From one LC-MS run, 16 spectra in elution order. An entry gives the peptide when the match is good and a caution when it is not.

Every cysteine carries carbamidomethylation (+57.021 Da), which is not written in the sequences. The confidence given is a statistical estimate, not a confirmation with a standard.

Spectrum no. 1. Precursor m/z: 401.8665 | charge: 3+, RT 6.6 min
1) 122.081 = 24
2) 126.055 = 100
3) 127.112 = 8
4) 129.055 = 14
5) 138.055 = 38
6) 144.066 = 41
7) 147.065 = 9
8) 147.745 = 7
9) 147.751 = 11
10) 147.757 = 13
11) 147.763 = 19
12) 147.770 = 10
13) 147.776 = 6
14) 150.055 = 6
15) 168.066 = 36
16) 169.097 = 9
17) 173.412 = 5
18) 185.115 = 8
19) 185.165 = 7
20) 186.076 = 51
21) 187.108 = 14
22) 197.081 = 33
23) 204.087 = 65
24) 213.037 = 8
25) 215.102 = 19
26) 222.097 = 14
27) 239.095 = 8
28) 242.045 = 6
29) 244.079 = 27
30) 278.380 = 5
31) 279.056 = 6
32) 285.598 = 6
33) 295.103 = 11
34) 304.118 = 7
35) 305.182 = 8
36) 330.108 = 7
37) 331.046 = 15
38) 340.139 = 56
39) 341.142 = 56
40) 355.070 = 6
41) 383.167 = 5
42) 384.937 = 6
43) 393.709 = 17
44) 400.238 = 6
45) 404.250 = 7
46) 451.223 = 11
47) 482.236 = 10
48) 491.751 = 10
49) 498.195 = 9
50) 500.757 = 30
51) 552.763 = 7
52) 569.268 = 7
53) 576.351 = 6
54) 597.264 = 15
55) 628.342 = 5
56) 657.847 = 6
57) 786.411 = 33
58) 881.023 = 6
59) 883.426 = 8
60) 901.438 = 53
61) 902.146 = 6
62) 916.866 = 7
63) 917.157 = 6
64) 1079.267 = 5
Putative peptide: VDGTSHVTGK and O-linked sugar of composition HexNAc1 (+203.079 Da), position not fixed by the fragments 90%
Fragment matches: {"oxonium HexNAc fragment": 138.06, "oxonium HexNAc fragment": 144.07, "oxonium HexNAc-2H2O": 168.07, "oxonium HexNAc-H2O": 186.08, "a2+": 187.11, "oxonium HexNAc": 204.09, "b2+": 215.10, "y3+": 305.18, "int(GTSH)": 383.17, "y8++": 393.71, "y4+": 404.25, "y9++": 451.22, "Y0++": 500.76, "a6+": 569.27, "b6+": 597.26, "y6+": 628.34, "y8+": 786.41, "y9-H2O+": 883.43, "y9+": 901.44}

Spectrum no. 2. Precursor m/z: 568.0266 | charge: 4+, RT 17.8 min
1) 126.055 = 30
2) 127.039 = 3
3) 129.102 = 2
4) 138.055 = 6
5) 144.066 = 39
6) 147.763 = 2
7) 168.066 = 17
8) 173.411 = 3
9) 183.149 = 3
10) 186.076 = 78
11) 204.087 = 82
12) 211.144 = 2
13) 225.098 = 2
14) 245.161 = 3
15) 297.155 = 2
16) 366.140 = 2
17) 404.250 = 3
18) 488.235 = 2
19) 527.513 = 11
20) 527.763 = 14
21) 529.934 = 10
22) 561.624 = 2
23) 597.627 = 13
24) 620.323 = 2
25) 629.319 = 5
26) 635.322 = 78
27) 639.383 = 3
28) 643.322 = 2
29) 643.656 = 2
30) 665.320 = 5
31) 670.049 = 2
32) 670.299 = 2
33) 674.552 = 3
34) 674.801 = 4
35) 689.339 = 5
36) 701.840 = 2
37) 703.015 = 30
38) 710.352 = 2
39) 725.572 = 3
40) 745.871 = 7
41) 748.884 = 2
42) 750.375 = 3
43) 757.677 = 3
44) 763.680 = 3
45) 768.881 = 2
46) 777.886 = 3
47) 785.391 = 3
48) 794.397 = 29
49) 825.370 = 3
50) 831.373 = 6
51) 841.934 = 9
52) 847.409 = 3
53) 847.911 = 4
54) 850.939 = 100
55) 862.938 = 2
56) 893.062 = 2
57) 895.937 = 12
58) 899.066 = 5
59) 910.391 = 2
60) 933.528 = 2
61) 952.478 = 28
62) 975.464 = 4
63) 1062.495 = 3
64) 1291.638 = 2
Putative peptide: IPAQTKSPEETDKEK with O-linked sugar of composition HexNAc2Hex1 (+568.212 Da) (unlocalised) 90%
Fragment matches: {"y1-H2O+": 129.10, "oxonium HexNAc fragment": 138.06, "oxonium HexNAc fragment": 144.07, "oxonium HexNAc-2H2O": 168.07, "a2+": 183.15, "oxonium HexNAc-H2O": 186.08, "oxonium HexNAc": 204.09, "b2+": 211.14, "int(PAQ)": 297.16, "oxonium HexHexNAc": 366.14, "y3+": 404.25, "y8++": 488.24, "y14+++": 529.93, "y5+": 620.32, "Y1+++": 635.32, "b6+": 639.38, "y12-NH3++": 701.84, "y12++": 710.35, "y13++": 745.87, "b14-H2O++": 768.88, "b14++": 777.89, "y14-H2O++": 785.39, "y14++": 794.40, "Y0++": 850.94, "Y1++": 952.48, "y8+": 975.46, "y9+": 1062.50, "y11+": 1291.64}

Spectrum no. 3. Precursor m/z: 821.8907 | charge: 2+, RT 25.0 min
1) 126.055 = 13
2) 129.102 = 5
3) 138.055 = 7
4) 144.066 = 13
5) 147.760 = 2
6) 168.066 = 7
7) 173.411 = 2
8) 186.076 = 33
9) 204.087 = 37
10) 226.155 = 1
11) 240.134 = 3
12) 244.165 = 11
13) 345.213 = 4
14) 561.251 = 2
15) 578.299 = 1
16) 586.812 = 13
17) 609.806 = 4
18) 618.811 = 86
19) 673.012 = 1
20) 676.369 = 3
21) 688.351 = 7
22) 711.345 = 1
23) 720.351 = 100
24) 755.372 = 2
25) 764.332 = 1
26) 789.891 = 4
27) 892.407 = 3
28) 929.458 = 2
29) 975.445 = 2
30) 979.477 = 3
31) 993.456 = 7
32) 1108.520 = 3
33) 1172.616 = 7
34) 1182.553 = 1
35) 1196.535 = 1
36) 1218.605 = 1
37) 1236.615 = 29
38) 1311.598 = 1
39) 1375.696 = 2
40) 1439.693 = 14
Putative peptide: KESTDM(ox)AITPK with O-linked sugar of composition HexNAc2 (+406.159 Da) (unlocalised) 90%
Fragment matches: {"y1-H2O+": 129.10, "oxonium HexNAc fragment": 138.06, "oxonium HexNAc fragment": 144.07, "oxonium HexNAc-2H2O": 168.07, "oxonium HexNAc-H2O": 186.08, "oxonium HexNAc": 204.09, "y2-H2O+": 226.16, "b2-H2O+": 240.13, "y2+": 244.17, "y3+": 345.21, "b5+": 561.25, "Y0++": 618.81, "y6+": 676.37, "Y1++": 720.35, "parent-CH4SO++": 789.89, "b8+": 892.41, "b9-CH4SO+": 929.46, "b9-H2O+": 975.45, "y9+": 979.48, "b9+": 993.46, "y10+": 1108.52, "Y0+": 1236.62, "Y1+": 1439.69}

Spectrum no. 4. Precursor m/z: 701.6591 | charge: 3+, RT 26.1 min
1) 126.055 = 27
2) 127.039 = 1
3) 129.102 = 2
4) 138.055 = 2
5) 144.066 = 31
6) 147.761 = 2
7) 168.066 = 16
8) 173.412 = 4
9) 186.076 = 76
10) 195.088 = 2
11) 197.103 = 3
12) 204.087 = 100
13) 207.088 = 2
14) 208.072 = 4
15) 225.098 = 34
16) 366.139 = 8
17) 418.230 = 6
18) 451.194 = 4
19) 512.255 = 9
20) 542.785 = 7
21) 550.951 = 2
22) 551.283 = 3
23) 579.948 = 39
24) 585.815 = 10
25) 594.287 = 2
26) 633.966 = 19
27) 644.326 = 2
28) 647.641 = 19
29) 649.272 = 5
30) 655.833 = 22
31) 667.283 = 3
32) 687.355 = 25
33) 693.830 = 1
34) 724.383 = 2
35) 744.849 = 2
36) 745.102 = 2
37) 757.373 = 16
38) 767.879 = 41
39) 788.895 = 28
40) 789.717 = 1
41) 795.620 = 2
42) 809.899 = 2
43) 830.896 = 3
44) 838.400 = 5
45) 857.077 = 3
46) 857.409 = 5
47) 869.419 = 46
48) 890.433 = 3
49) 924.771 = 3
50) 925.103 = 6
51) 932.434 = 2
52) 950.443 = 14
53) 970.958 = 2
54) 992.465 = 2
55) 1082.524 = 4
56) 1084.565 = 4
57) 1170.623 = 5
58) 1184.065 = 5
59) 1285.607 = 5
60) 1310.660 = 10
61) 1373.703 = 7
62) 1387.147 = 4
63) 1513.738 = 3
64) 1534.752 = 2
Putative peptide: unidentified

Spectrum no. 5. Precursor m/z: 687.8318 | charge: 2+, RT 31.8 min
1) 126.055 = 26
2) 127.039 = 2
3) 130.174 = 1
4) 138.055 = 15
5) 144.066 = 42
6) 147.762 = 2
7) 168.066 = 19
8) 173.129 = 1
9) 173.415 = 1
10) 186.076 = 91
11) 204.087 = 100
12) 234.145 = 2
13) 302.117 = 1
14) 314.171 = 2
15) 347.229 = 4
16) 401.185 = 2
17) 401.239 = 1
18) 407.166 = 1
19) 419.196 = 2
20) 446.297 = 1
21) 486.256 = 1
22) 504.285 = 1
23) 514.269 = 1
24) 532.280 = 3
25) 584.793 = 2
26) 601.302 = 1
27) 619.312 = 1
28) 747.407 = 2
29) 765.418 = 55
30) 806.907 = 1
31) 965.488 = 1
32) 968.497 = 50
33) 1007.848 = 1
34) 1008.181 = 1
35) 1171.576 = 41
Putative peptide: MSTVLSK with O-linked sugar of composition HexNAc3 (+609.238 Da) (unlocalised) 90%
Fragment matches: {"oxonium HexNAc fragment": 138.06, "oxonium HexNAc fragment": 144.07, "oxonium HexNAc-2H2O": 168.07, "oxonium HexNAc-H2O": 186.08, "oxonium HexNAc": 204.09, "y2+": 234.15, "b3-H2O+": 302.12, "y3+": 347.23, "b4-H2O+": 401.19, "int(STVL)": 401.24, "b4+": 419.20, "y4+": 446.30, "a5+": 504.29, "b5-H2O+": 514.27, "b5+": 532.28, "b6-H2O+": 601.30, "b6+": 619.31, "Y0+": 765.42, "Y1+": 968.50}

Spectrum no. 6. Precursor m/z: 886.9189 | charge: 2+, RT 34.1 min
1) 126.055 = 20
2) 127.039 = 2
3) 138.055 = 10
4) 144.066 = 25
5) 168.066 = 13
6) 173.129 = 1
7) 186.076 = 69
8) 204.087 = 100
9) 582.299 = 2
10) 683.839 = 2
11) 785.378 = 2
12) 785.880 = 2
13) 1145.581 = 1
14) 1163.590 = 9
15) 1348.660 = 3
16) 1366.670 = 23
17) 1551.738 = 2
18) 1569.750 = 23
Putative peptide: no confident match

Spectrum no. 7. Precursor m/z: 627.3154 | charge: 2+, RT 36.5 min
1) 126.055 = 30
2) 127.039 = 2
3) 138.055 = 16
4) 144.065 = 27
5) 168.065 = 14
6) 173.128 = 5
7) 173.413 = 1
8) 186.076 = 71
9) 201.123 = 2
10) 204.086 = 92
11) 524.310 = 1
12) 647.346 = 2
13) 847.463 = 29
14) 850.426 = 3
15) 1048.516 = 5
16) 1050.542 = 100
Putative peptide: no reliable match

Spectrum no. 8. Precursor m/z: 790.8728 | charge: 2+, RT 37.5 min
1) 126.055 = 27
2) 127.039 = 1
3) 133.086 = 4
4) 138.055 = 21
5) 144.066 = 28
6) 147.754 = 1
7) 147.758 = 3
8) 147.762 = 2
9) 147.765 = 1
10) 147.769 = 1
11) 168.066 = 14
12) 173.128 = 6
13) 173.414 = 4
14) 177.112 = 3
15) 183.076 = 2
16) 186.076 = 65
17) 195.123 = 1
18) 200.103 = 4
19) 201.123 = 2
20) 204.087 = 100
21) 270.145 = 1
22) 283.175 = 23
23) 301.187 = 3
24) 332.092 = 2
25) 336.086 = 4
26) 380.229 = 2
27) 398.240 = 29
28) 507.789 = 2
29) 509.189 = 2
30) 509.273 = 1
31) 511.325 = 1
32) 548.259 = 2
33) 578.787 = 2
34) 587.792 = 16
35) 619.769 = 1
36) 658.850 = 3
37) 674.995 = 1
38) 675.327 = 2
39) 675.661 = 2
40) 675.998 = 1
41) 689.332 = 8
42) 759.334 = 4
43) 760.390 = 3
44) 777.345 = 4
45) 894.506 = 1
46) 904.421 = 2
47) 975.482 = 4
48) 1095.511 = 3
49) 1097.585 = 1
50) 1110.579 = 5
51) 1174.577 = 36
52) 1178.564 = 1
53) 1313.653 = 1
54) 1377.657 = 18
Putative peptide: AQSM(ox)ETLPPGK, carrying O-linked sugar of composition HexNAc2 (+406.159 Da) at an undetermined site 90%
Fragment matches: {"oxonium HexNAc fragment": 138.06, "oxonium HexNAc fragment": 144.07, "oxonium HexNAc-2H2O": 168.07, "b2-NH3+": 183.08, "oxonium HexNAc-H2O": 186.08, "b2+": 200.10, "oxonium HexNAc": 204.09, "y3-H2O+": 283.18, "y3+": 301.19, "y4-H2O+": 380.23, "y4+": 398.24, "y5+": 511.33, "Y0++": 587.79, "Y1++": 689.33, "b7-H2O+": 759.33, "b7+": 777.35, "y9+": 975.48, "Y0+": 1174.58, "Y1+": 1377.66}

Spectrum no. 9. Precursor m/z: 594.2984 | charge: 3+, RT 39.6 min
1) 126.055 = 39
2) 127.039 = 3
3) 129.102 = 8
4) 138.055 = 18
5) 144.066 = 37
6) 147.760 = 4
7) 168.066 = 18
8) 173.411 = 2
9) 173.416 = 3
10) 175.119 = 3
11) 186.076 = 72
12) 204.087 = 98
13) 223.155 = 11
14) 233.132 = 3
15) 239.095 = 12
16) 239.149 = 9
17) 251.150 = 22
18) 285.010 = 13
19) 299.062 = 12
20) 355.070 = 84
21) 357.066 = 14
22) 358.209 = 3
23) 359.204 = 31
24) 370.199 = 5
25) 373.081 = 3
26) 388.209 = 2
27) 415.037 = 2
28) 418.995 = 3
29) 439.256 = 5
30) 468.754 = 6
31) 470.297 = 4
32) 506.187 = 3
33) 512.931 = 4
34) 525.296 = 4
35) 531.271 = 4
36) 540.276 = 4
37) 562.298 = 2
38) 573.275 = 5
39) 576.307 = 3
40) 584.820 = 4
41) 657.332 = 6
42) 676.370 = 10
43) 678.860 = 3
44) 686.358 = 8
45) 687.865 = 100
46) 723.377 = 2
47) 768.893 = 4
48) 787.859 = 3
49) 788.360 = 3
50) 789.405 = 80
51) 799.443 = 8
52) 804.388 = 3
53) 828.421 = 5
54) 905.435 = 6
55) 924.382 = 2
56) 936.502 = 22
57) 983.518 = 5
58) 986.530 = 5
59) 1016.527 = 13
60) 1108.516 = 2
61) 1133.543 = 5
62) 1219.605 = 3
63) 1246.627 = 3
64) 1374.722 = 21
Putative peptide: KLEVTQTTDPSR with O-linked sugar of composition HexNAc2 (+406.159 Da); the site is not settled 90%
Fragment matches: {"oxonium HexNAc fragment": 138.06, "oxonium HexNAc fragment": 144.07, "oxonium HexNAc-2H2O": 168.07, "y1+": 175.12, "oxonium HexNAc-H2O": 186.08, "oxonium HexNAc": 204.09, "y3+": 359.20, "b4+": 470.30, "Y0++": 687.87, "Y1++": 789.41, "y7+": 804.39, "y8+": 905.44, "b9+": 1016.53, "y10+": 1133.54, "y11+": 1246.63, "Y0+": 1374.72}

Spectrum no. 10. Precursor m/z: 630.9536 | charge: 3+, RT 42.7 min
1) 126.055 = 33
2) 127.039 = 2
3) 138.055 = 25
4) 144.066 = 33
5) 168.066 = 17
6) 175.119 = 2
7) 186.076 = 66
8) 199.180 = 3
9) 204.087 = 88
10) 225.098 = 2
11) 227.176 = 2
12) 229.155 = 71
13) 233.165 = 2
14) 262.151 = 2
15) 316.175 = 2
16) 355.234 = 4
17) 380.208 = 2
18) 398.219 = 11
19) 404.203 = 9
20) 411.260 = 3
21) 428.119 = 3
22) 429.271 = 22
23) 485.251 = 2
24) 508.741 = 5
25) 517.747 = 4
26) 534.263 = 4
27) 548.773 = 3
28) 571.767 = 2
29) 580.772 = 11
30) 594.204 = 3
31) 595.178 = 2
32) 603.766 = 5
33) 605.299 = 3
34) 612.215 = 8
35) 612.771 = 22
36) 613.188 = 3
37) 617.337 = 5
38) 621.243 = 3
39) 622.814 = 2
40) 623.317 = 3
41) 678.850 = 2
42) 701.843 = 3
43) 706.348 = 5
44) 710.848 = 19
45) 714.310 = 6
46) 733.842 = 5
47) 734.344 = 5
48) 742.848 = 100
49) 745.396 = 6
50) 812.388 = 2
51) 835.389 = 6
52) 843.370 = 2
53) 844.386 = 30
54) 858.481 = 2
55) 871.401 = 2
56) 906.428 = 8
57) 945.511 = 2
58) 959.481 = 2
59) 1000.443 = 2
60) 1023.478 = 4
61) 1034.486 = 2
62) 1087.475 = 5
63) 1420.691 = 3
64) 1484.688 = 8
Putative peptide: unknown

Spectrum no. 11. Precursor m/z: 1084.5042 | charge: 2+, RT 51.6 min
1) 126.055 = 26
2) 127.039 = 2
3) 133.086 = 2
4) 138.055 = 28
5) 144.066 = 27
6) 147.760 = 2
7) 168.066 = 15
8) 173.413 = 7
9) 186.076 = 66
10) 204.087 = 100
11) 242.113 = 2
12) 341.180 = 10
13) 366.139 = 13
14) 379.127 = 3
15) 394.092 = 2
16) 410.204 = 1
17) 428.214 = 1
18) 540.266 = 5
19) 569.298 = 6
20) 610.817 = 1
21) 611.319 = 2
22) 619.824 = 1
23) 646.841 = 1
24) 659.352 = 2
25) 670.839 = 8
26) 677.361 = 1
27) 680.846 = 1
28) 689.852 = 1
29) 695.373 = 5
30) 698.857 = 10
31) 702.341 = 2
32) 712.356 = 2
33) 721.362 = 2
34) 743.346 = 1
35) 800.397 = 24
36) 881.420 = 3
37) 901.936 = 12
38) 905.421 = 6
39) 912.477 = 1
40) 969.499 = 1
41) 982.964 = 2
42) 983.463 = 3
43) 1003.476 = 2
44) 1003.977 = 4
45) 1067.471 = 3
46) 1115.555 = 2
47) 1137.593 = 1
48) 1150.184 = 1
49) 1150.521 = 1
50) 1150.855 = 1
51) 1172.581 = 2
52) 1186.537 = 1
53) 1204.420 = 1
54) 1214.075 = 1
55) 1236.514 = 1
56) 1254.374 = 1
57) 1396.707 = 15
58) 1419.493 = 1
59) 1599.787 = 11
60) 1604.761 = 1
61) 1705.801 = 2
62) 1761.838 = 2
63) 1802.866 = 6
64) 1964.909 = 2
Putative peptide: none found

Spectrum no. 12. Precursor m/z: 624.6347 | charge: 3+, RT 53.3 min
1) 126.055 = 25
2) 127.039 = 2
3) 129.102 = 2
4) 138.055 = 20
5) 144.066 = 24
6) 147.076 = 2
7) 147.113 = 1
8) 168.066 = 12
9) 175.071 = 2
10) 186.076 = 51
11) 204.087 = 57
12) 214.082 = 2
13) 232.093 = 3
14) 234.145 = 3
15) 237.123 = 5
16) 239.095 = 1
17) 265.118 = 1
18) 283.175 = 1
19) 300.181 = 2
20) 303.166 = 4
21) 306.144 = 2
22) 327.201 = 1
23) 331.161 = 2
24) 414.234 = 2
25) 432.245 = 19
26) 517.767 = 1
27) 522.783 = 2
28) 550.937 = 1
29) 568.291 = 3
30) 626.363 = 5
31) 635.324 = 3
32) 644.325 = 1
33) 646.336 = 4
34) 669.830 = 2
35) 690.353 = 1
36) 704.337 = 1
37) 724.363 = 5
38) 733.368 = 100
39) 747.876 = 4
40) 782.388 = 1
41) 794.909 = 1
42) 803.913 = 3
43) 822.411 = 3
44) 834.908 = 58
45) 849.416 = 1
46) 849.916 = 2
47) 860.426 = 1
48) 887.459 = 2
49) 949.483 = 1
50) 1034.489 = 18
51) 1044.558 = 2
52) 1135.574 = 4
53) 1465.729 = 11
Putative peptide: SSGVTFSRPDPTSK with O-linked sugar of composition HexNAc2 (+406.159 Da); the site is not settled 90%
Fragment matches: {"y1-H2O+": 129.10, "oxonium HexNAc fragment": 138.06, "oxonium HexNAc fragment": 144.07, "a2+": 147.08, "y1+": 147.11, "oxonium HexNAc-2H2O": 168.07, "b2+": 175.07, "oxonium HexNAc-H2O": 186.08, "oxonium HexNAc": 204.09, "b3-H2O+": 214.08, "b3+": 232.09, "y2+": 234.15, "a4+": 303.17, "b4+": 331.16, "y4-H2O+": 414.23, "y4+": 432.25, "y9++": 517.77, "y10++": 568.29, "y6+": 644.33, "y12++": 646.34, "Y0++": 733.37, "b8+": 822.41, "Y1++": 834.91, "y8+": 887.46, "b10+": 1034.49, "y10+": 1135.57, "Y0+": 1465.73}

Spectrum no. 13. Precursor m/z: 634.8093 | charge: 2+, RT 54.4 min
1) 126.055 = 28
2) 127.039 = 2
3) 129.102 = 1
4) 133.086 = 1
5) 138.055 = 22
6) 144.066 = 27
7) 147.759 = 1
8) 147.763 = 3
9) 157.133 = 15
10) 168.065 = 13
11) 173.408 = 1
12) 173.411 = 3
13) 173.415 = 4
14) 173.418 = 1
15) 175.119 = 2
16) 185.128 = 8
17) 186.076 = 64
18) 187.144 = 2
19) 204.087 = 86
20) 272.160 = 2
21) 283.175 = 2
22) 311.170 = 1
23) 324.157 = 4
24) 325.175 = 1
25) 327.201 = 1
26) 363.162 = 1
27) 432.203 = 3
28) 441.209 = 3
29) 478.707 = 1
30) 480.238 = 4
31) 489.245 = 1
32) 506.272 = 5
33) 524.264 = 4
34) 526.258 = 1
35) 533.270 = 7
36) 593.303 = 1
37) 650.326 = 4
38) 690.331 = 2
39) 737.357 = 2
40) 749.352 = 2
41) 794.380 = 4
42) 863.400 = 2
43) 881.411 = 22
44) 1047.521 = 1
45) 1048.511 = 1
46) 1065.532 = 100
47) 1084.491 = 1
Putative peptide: AISGSGSPFSR, carrying O-linked sugar of composition HexNAc1 (+203.079 Da) at an undetermined site 90%
Fragment matches: {"oxonium HexNAc fragment": 138.06, "oxonium HexNAc fragment": 144.07, "a2+": 157.13, "oxonium HexNAc-2H2O": 168.07, "y1+": 175.12, "b2+": 185.13, "oxonium HexNAc-H2O": 186.08, "oxonium HexNAc": 204.09, "b3+": 272.16, "b4-H2O+": 311.17, "y9-H2O++": 432.20, "y9++": 441.21, "y4-NH3+": 489.25, "y4+": 506.27, "Y0++": 533.27, "y5+": 593.30, "y6+": 650.33, "y7+": 737.36, "y8+": 794.38, "y9-H2O+": 863.40, "y9+": 881.41, "Y0+": 1065.53}

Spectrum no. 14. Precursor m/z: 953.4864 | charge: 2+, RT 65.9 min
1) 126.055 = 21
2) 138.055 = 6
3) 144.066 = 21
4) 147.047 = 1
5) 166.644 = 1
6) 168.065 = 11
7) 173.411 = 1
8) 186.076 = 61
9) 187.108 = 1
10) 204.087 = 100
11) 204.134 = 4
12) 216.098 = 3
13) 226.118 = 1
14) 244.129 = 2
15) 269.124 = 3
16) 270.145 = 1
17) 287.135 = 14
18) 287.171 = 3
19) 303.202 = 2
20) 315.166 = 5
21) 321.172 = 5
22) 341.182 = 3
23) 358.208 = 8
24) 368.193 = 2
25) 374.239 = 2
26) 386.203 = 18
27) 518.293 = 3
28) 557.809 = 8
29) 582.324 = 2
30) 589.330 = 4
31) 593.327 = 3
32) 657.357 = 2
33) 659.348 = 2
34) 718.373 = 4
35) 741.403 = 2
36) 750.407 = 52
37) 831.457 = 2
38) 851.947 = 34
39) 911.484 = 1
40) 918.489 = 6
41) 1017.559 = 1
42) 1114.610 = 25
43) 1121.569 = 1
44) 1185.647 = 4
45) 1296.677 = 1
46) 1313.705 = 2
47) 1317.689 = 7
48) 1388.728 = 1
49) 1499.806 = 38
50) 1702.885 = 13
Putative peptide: VSGAAPVSIEAGSAVGK with O-linked sugar of composition HexNAc2 (+406.159 Da) (unlocalised) 90%
Fragment matches: {"oxonium HexNAc fragment": 138.06, "oxonium HexNAc fragment": 144.07, "oxonium HexNAc-2H2O": 168.07, "oxonium HexNAc-H2O": 186.08, "b2+": 187.11, "oxonium HexNAc": 204.09, "y2+": 204.13, "int(SGA)": 216.10, "b3-H2O+": 226.12, "b3+": 244.13, "int(SGAA)": 287.14, "a4+": 287.17, "y3+": 303.20, "b4+": 315.17, "a5+": 358.21, "b5-H2O+": 368.19, "y4+": 374.24, "b5+": 386.20, "y6+": 518.29, "y12++": 557.81, "b7+": 582.32, "y7+": 589.33, "y13++": 593.33, "y15++": 657.36, "y8+": 718.37, "Y0++": 750.41, "y9+": 831.46, "Y1++": 851.95, "b10+": 911.48, "y10+": 918.49, "y11+": 1017.56, "y12+": 1114.61, "y13+": 1185.65, "b15+": 1296.68, "y15+": 1313.71, "Y0+": 1499.81, "Y1+": 1702.89}

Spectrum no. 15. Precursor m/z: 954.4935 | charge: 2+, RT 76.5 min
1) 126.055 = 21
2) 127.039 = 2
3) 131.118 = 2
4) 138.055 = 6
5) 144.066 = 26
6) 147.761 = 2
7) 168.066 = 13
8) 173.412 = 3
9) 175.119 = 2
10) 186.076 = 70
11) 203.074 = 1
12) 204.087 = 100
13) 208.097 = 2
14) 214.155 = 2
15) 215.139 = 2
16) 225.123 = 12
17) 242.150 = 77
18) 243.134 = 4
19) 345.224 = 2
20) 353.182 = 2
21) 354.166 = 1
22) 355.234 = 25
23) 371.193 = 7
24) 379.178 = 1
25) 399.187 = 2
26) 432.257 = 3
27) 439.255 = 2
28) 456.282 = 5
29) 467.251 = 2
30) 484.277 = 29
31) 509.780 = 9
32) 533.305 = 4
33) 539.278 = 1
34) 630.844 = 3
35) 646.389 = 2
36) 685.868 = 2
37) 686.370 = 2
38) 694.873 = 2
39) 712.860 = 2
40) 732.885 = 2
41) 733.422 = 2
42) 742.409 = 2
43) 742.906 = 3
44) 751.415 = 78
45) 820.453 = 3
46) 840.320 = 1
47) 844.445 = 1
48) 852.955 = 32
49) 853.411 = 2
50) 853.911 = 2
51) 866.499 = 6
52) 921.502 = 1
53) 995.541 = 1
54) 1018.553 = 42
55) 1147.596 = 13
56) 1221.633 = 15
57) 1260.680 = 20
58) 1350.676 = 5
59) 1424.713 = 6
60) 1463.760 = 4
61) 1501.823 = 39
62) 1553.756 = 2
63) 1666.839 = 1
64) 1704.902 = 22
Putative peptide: IQIEPTSSLTSGLR plus O-linked sugar of composition HexNAc2 (+406.159 Da), site not determined 90%
Fragment matches: {"oxonium HexNAc fragment": 138.06, "oxonium HexNAc fragment": 144.07, "oxonium HexNAc-2H2O": 168.07, "y1+": 175.12, "oxonium HexNAc-H2O": 186.08, "oxonium HexNAc": 204.09, "a2+": 214.16, "int(LT)": 215.14, "b2-NH3+": 225.12, "b2+": 242.15, "int(IE)": 243.13, "y3+": 345.22, "int(QIE-H2O)": 353.18, "b3+": 355.23, "int(QIE)": 371.19, "y4+": 432.26, "a4+": 456.28, "b4-NH3+": 467.25, "b4+": 484.28, "y10++": 509.78, "y5+": 533.31, "y12++": 630.84, "y6+": 646.39, "y13-H2O++": 685.87, "y13-H2O++ M+1": 686.37, "y13++": 694.87, "y7+": 733.42, "Y0++": 751.42, "y8+": 820.45, "Y1++": 852.96, "y9+": 921.50, "y10+": 1018.55, "y11+": 1147.60, "y12+": 1260.68, "Y0+": 1501.82, "Y1+": 1704.90}

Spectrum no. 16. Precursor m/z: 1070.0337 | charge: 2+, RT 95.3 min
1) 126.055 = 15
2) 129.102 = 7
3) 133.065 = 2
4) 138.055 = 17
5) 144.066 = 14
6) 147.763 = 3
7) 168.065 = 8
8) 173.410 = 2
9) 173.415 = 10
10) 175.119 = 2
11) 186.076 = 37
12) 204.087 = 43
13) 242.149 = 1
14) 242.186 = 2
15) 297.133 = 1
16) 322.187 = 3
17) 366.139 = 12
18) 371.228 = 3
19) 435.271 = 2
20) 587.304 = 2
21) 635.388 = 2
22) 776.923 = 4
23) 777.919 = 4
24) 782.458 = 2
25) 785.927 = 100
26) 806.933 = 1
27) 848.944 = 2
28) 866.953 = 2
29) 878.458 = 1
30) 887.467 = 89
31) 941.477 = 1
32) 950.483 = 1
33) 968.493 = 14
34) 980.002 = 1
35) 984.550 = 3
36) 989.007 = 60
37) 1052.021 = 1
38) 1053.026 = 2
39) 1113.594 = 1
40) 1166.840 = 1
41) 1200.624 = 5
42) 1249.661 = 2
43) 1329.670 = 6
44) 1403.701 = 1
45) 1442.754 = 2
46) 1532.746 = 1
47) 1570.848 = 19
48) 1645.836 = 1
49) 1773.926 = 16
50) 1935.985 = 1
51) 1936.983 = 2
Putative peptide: KIESETTFSLIFR, carrying O-linked sugar of composition HexNAc2Hex1 (+568.212 Da) at an undetermined site 90%
Fragment matches: {"oxonium HexNAc fragment": 138.06, "oxonium HexNAc fragment": 144.07, "oxonium HexNAc-2H2O": 168.07, "y1+": 175.12, "oxonium HexNAc-H2O": 186.08, "oxonium HexNAc": 204.09, "b2+": 242.19, "y2+": 322.19, "oxonium HexHexNAc": 366.14, "b3+": 371.23, "y3+": 435.27, "b5+": 587.30, "y5+": 635.39, "y6+": 782.46, "Y0++": 785.93, "Y1++": 887.47, "y8+": 984.55, "y9+": 1113.59, "y10+": 1200.62, "b11+": 1249.66, "y11+": 1329.67, "y12+": 1442.75, "Y0+": 1570.85, "Y1+": 1773.93}

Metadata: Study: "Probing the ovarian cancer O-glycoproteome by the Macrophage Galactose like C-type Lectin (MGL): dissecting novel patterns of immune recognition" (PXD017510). Sampled organism(s): Homo sapiens. Cell lysate or neuraminidase-treated conditioned medium digested with trypsin, C18 cleanup, neuraminidase, VVA lectin weak affinity chromatography enrichment of Tn glycopeptides, StageTip desalting; nanoLC Orbitrap Fusion with top-5 HCD and ETD fragmentation. Sample details: strain: OVCAR-3; material: total cell lysate; genotype: COSMC knockout (SimpleCell); medium: RPMI 1640 with 10% fetal calf serum; health: ovarian cancer; extract: VVA lectin weak affinity chromatography Tn-glycopeptide enrichment. The protease here was trypsin. Spectra were recorded on Orbitrap Fusion using HCD fragmentation.